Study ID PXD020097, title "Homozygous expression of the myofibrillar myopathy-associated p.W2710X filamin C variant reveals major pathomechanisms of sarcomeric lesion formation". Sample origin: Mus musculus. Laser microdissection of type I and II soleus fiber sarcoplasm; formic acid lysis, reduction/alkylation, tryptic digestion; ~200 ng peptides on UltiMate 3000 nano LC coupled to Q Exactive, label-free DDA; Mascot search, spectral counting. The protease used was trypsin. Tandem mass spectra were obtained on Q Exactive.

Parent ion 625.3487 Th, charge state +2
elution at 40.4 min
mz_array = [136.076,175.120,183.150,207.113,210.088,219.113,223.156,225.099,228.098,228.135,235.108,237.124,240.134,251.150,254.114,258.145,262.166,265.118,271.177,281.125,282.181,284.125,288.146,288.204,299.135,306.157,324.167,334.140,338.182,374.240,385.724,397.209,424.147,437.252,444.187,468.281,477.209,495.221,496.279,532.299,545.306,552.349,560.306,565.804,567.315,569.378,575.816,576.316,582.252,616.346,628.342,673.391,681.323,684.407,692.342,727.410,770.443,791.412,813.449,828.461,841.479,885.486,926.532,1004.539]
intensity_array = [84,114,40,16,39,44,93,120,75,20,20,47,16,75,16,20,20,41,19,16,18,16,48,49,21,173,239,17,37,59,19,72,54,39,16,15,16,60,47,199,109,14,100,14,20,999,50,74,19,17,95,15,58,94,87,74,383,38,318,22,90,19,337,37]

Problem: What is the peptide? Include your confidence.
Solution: VSHIEDPALIR - confident, 99%

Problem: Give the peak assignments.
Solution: 175.120: y1, 223.156: HI-CO internal, 225.099: SH internal, 251.150: HI internal, 271.177: y2-NH3, 282.181: PAL internal, 284.125: DPA internal, 288.204: y2, 306.157: b3-H2O, 324.167: b3, 338.182: SHI internal, 397.209: DPAL internal, 437.252: b4, 495.221: HIED internal, 532.299: y9²⁺, 552.349: y5-NH3, 569.378: y5, 575.816: y10²⁺, 616.346: precursor-H2O²⁺, 681.323: b6, 684.407: y6, 813.449: y7, 926.532: y8

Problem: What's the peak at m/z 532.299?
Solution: That peak, m/z 532.299, is y9²⁺: the last 9 residues (HIEDPALIR), charge 2+.